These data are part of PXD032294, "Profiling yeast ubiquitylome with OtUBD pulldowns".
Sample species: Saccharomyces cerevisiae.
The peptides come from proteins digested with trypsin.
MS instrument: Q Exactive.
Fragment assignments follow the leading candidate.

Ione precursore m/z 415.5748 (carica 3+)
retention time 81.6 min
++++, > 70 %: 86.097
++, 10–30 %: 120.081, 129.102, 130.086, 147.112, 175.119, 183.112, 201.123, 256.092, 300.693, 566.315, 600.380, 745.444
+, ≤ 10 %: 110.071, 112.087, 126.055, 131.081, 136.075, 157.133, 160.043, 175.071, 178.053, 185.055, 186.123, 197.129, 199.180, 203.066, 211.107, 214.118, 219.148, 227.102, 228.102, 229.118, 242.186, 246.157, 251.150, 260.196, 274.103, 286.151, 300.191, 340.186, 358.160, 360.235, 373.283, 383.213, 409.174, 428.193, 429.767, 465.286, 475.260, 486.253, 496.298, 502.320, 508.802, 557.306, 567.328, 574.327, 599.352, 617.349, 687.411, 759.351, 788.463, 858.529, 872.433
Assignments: 86.10 L/I immonium | 129.10 y1-H2O+ | 130.09 y1-NH3+ | 147.11 y1+ | 175.07 int. DS-CO | 185.06 int. DS-H2O | 201.12 a2+ | 203.07 int. DS | 211.11 b2-H2O+ | 229.12 b2+ | 242.19 y2-H2O+ | 256.09 int. DSA-H2O | 260.20 y2+ | 274.10 int. DSA | 358.16 int. DEL | 373.28 y3+ | 429.77 y7++ | 465.29 y8++ | 486.25 int. IKDE | 502.32 y4+ | 508.80 y9++ | 557.31 y10-H2O++ | 566.32 y10++ | 617.35 y5+ | 745.44 y6+ | 858.53 y7+ | 872.43 b8+
Top candidate: IDSAIKDELIK
ID confidence: 0.99
PTMs: none; Calculated monoisotopic mass: 1243.7024 Da; Explained intensity: 60%; Bonds covered: 10 of 10; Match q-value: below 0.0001; Observed mass: 1243.703 Da; Order taken from the database: none